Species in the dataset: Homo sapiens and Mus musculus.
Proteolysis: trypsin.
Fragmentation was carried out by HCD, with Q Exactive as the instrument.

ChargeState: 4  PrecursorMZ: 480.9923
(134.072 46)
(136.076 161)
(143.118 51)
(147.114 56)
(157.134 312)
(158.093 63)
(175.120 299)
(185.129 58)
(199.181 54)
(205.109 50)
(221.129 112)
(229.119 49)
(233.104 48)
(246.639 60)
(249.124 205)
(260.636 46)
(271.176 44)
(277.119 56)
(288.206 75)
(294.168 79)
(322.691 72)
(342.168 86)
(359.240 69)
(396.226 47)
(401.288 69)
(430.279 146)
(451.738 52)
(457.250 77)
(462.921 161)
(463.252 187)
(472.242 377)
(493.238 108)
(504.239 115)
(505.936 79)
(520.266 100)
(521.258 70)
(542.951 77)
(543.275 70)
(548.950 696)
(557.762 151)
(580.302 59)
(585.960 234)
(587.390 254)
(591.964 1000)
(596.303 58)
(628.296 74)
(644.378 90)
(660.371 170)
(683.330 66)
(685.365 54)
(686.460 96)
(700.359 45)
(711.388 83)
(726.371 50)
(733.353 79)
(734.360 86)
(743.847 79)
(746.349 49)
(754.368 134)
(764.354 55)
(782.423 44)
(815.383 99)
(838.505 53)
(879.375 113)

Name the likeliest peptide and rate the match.
FEEEARLRDDTEAAIR
ID confidence: 0.99
Alternative assignments: none

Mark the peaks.
y1	175.120
y2	288.206
y3	359.240
y4	430.279
y6	660.371
y12 3+	462.921
y13 3+	505.936
y14 3+	548.950
y15 3+	591.964
b2	277.119
b12 2+	746.349
y1-NH3	158.093
y2-NH3	271.176
y12-NH3 2+	685.365
a2	249.124
internal AI-CO	157.134
internal AI	185.129
y12 3+ 13C	463.252
Another precursor seems to contribute: RHPEYAVSVLLR, 3+, precursor 480.61. Ions: b2 294.168, y3 401.288, b4 520.266, y5 587.390, b5 683.330, y6 686.460, b6 754.368